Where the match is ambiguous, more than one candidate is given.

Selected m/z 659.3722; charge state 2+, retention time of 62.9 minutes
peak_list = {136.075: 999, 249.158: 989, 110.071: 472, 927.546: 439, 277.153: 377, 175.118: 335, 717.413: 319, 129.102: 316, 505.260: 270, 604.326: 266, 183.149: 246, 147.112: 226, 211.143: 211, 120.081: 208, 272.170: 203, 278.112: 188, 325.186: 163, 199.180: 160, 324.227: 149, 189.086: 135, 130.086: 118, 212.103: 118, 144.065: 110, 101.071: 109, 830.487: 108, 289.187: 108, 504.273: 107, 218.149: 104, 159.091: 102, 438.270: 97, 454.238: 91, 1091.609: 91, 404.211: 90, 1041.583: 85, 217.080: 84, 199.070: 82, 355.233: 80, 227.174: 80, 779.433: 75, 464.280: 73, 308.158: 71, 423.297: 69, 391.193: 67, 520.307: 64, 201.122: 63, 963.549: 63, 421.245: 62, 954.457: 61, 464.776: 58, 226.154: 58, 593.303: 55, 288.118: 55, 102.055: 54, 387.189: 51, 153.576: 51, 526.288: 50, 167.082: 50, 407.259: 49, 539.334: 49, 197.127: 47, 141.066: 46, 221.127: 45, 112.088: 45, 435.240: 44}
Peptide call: LYNPLLVTDAAK
Posterior probability: 0.99
Other possibilities: -
Formula: C61H100N14O18; Calculated monoisotopic mass: 1316.7340 Da; Intensity explained: 70%; Bonds covered: 10 of 11; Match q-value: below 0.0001; Protein match: Glutamine--tRNA ligase (glnS, A0A0K2GIC4); Taxon: Nitrospira moscoviensis
Assignments:
- 129.102: y1-H2O
- 130.086: y1-NH3
- 136.075: imm(Y)
- 147.112: y1
- 183.149: PL-CO internal
- 189.086: TD-CO internal
- 199.070: TD-H2O internal
- 199.180: LL-CO internal
- 201.122: y2-NH3
- 211.143: PL internal
- 212.103: NP internal
- 217.080: TD internal
- 218.149: y2
- 227.174: LL internal
- 249.158: a2
- 277.153: b2
- 278.112: YN internal
- 288.118: TDA internal
- 289.187: y3
- 324.227: PLL internal
- 325.186: NPL internal
- 387.189: y4-NH3
- 391.193: b3
- 404.211: y4
- 423.297: PLLV internal
- 438.270: NPLL internal
- 464.280: y9^2
- 505.260: y5
- 604.326: y6
- 717.413: y7
- 830.487: y8
- 927.546: y9
- 1041.583: y10

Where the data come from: This sample is of Nitrospira moscoviensis origin. Sample conditions: run type: fraction series; strain: M-1; genome: NZ_CP011801.1; material: cells; medium: NOB mineral salts medium with nitrite; setting: membrane bioreactor, steady state; extract: soluble protein fraction, high pH reversed-phase fractionated; fraction: high pH fraction 8. Protease: trypsin. Instrument of acquisition: Q Exactive.